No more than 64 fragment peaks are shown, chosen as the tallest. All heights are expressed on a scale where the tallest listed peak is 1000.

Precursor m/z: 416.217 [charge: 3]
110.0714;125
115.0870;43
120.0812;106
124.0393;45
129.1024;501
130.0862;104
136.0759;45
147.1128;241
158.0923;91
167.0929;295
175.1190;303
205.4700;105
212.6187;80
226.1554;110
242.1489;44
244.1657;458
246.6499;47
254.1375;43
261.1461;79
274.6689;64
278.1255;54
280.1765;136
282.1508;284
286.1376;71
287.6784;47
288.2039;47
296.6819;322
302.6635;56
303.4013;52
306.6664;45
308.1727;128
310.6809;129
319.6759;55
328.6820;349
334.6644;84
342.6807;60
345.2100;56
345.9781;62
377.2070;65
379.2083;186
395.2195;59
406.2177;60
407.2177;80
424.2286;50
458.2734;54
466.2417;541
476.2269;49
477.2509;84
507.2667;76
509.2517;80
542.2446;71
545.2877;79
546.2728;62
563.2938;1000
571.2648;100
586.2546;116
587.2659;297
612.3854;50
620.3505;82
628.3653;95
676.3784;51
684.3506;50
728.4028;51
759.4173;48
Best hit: (cam)-TKHM(ox)LPSGFR
Estimated confidence: 70%
Explained peaks: 110.0714 [H immonium], 120.0812 [F immonium], 158.0923 [y1-NH3], 175.1190 [y1], 212.6187 [b3++], 282.1508 [y5++], 286.1376 [b4++], 342.6807 [b5++], 379.2083 [y3], 406.2177 [b3-H2O], 424.2286 [b3], 466.2417 [y4], 507.2667 [b4-CH4SO], 545.2877 [y5-H2O], 546.2728 [y5-NH3], 563.2938 [y5], 571.2648 [b4], 620.3505 [b5-CH4SO], 676.3784 [y6], 684.3506 [b5], 759.4173 [y7-CH4SO]

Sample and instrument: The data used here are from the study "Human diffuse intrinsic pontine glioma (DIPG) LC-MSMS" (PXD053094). This sample is of Homo sapiens origin. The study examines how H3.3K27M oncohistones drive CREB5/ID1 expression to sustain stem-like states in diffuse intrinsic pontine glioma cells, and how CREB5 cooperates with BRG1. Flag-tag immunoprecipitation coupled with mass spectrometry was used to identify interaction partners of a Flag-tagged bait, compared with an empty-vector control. Digestion enzyme: trypsin. Peptides were fragmented with HCD and the spectra were recorded on Q Exactive HF.